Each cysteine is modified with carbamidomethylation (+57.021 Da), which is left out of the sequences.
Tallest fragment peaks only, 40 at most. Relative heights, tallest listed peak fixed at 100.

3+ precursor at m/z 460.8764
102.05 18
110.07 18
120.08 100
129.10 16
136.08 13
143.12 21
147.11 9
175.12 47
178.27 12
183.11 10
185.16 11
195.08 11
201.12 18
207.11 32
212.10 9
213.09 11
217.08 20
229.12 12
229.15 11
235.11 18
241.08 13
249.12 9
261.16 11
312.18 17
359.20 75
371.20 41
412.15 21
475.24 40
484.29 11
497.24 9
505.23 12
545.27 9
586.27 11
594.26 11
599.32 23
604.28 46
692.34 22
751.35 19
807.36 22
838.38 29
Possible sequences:
1. QEDGISFEYHR (0.99)
Mods: none
Error: -2.3 ppm
Share of listed intensity explained: 54%
Protein: Carboxypeptidase E (CPE, P16870)
Residues: 45-55
Protein's organism: Homo sapiens
Order taken from the database: Q1-I5
Matched peaks: 175.12 (y1+) | 312.18 (y2+) | 475.24 (y3+) | 604.28 (y4+) | 751.35 (y5+) | 838.38 (y6+) | 586.27 (y4-H2O+) | 241.08 (b2-NH3+) | 412.15 (b4-H2O+) | 183.11 (int(IS-H2O)) | 201.12 (int(IS)) | 207.11 (int(SF-CO)) | 235.11 (int(SF)) | 102.05 (immonium E) | 110.07 (immonium H) | 120.08 (immonium F) | 136.08 (immonium Y)

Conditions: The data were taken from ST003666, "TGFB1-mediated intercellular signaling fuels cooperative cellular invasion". The sample was prepared from Homo sapiens. Experimental condition: material: conditioned medium; strain: follower subpopulation. Digested with trypsin. Mass spectrometer: Thermo Orbitrap Fusion Lumos Tribrid. Fragmentation method: HCD.